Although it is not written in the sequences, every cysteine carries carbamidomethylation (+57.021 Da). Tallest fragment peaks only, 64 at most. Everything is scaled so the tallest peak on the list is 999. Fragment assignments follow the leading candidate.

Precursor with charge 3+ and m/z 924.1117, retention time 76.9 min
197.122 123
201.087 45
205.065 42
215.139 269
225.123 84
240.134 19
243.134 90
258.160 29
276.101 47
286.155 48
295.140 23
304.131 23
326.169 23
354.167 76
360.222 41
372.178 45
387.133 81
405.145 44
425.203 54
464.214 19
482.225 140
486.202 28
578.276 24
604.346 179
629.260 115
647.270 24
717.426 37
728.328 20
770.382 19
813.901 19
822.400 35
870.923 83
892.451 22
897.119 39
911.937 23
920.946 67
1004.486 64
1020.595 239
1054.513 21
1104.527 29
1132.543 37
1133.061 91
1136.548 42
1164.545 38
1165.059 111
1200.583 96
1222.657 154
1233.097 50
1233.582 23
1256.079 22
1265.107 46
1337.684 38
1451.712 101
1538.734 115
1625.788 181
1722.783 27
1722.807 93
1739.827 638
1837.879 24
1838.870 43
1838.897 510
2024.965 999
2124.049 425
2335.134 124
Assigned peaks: {"y4+": 360.222, "y6+ +PF": 604.346, "y7+ +I": 717.426, "y9+ +FR": 1020.595, "y11+ +SD": 1222.657, "y12+ +D": 1337.684, "y13+ +N": 1451.712, "y14+ +S": 1538.734, "y15+ +S": 1625.788, "y16+ +N": 1739.827, "y17+ +V": 1838.897, "y18+ +W": 2024.965, "y19+ +V": 2124.049, "y21++ +GM[Oxidation]": 1164.545, "b2+ +EI": 243.134, "b3+ +E": 372.178, "b6+ +AGM[Oxidation]": 647.270, "y16-NH3+": 1722.807, "y18-NH3++": 1004.486, "y22-CH4SO+": 2335.134, "y23-NH3++": 1256.079, "b2-H2O+": 225.123, "b3-H2O+": 354.167, "b4-H2O+": 425.203, "b5-H2O+": 482.225, "b6-H2O+": 629.260, "b7-H2O+": 728.328, "a2+": 215.139, "int(EA)": 201.087, "int(GM[Oxidation])": 205.065, "int(VW-CO)": 258.160, "int(AGM[Oxidation])": 276.101, "int(VW)": 286.155, "int(GM[Oxidation]V)": 304.131, "int(EAGM[Oxidation])": 405.145}
Call: EIEAGM[Oxidation]VWVNSSNDSDFRIPFGGVK
Certainty: 99%
Mods: oxidation on M6 | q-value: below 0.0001 | Species: Sordaria macrospora | Precursor neutral mass: 2769.313 Da | Residues the ladder does not order: E1-I2, G5-M6, S15-D16, F17-R18, P20-F21, G22-K25

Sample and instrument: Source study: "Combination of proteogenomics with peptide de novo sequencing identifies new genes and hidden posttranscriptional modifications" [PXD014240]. organism=Sordaria macrospora. Conditions of this sample: strain: R19027 (wild type); genotype: wild type; genome: PRJNA391581; material: mycelium; time: 7 days; medium: BMM liquid medium; method: trypsin digestion, pH 8. Digested with trypsin.